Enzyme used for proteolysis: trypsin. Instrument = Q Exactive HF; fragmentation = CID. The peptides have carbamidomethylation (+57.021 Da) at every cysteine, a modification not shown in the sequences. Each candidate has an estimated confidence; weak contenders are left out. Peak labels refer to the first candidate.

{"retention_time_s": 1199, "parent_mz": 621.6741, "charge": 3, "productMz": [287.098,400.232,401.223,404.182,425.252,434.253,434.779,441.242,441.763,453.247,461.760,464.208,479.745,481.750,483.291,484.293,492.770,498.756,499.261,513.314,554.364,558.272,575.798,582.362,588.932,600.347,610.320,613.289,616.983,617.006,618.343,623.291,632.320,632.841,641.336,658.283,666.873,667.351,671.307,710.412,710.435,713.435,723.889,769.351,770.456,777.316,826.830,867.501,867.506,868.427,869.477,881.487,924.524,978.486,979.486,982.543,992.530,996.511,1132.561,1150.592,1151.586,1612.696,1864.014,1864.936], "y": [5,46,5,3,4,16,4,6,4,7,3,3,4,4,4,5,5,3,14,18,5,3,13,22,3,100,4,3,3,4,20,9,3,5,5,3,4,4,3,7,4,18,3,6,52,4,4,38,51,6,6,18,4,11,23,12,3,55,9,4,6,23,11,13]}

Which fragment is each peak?
- y3, 400.232
- y4, 513.314
- y5, 600.347
- y6, 713.435
- y7, 770.456
- y8, 867.506
- y8++, 434.253
- y9, 982.543
- y12++, 641.336
- b5, 483.291
- b6, 582.362
- b7, 710.412
- b9, 881.487
- b9++, 441.242
- b10, 996.511
- b10++, 498.756
- b12, 1150.592
- b12++, 575.798
- y8-H2O++, 425.252
- y12-H2O++, 632.320
- b10-H2O, 978.486
- b10-NH3, 979.486
- b12-H2O, 1132.561
- b14-NH3++, 667.351
- b15-NH3++, 723.889
- a6, 554.364
- int(GND), 287.098

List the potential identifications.
KPISGVQGNDPGISLPQR
Estimated confidence: 0.99

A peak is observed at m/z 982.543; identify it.
The m/z 982.543 peak is y9, meaning the last 9 residues (DPGISLPQR), charge 1+.